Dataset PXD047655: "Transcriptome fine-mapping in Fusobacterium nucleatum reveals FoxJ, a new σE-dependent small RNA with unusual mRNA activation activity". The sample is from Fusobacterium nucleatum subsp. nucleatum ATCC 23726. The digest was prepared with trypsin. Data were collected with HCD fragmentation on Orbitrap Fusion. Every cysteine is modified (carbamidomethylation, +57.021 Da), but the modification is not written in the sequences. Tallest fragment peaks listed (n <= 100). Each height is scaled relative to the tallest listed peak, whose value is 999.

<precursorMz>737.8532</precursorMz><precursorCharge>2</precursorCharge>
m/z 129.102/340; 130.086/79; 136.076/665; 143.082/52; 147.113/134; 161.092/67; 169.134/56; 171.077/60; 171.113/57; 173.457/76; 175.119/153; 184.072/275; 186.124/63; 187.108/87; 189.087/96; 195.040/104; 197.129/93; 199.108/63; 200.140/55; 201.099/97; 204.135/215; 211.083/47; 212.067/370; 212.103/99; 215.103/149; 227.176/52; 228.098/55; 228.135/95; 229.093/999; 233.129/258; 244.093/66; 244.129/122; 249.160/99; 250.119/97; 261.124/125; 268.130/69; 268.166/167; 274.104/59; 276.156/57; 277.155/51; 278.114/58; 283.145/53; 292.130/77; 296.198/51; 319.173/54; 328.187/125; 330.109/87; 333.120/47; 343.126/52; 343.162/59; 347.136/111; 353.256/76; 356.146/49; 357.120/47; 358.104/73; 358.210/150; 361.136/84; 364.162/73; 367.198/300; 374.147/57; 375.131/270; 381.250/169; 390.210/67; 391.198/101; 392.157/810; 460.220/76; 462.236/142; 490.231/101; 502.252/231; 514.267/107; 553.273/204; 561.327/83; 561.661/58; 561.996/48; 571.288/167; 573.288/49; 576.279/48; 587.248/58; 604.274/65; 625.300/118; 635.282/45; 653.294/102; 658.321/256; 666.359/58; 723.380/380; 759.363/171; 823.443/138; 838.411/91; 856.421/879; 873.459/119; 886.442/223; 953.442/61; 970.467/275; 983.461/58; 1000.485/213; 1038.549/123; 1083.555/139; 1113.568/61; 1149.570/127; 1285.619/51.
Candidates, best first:
#1 NNYLNPTSGFYGK - very strong, 99%
Formula: C67H95N17O21; Calculated monoisotopic mass: 1473.6888 Da; Precursor mass error: +2.0 ppm; Explained intensity: 57%; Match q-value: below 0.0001; Protein match: Outer membrane protein, OMP85 family (HMPREF0397_1768, D5REY3); Measured neutral mass: 1473.692 Da
What each peak is:
y1+: 147.113
y2+: 204.135
y3+: 367.198
y4+: 514.267
y5+: 571.288
y6+: 658.321
y7+: 759.363
y8+: 856.421
y9+: 970.467
y10+: 1083.555
b2+: 229.093
b3+: 392.157
y1-H2O+: 129.102
y1-NH3+: 130.086
y2-H2O+: 186.124
y2-NH3+: 187.108
y8-H2O+: 838.411
y9-NH3+: 953.442
b2-H2O+: 211.083
b2-NH3+: 212.067
b3-H2O+: 374.147
b3-NH3+: 375.131
a2+: 201.099
a3+: 364.162
internal TS-CO: 161.092
internal TS-H2O: 171.077
internal PT-CO: 171.113
internal TS: 189.087
internal PT: 199.108
internal LN-CO: 200.140
internal NP: 212.103
internal LN: 228.135
internal YL-CO: 249.160
internal NY-CO: 250.119
internal YL: 277.155
internal NY: 278.114
internal SGF: 292.130
internal PTSG: 343.162
internal NYL: 391.198
internal PTSGF: 490.231
internal PTSGFY: 653.294
Y immonium: 136.076